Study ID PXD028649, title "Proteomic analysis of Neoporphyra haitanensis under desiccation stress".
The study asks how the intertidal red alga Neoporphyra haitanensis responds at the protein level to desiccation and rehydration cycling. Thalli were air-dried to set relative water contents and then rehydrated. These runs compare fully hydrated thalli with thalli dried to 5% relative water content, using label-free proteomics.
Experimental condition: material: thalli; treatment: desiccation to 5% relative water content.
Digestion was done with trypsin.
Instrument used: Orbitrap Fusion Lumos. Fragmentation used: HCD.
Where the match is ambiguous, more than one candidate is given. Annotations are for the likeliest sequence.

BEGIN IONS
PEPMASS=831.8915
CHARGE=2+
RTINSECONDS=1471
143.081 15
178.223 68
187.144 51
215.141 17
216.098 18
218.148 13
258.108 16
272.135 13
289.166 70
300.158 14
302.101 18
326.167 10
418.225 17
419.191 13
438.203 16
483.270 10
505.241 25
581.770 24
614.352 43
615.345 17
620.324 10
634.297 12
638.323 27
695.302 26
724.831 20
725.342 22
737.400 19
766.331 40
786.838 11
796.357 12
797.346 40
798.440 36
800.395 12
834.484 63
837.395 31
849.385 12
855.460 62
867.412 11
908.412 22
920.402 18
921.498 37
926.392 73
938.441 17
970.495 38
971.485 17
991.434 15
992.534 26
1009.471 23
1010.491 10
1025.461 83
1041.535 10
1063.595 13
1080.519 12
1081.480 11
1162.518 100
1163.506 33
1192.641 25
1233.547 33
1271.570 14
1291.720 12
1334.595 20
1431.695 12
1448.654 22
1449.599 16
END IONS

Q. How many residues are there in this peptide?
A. Residues: 14.

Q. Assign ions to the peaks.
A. 187.144 is a2 | 215.141 is b2 | 272.135 is y2-17 | 289.166 is y2 | 505.241 is y4 | 581.770 is y9(2+) | 620.324 is b6-18 | 634.297 is y5 | 638.323 is b6 | 724.831 is y12(2+) | 737.400 is b7 | 797.346 is y6 | 926.392 is y7 | 1025.461 is y8 | 1162.518 is y9 | 1233.547 is y10 | 1334.595 is y11 | 1448.654 is y12

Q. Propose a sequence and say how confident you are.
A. TINTAHVEYETDNR - very strong, 99%

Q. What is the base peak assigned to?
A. The peak at m/z 1162.518 is assigned to y9, which represents the last 9 residues (HVEYETDNR), charge 1+.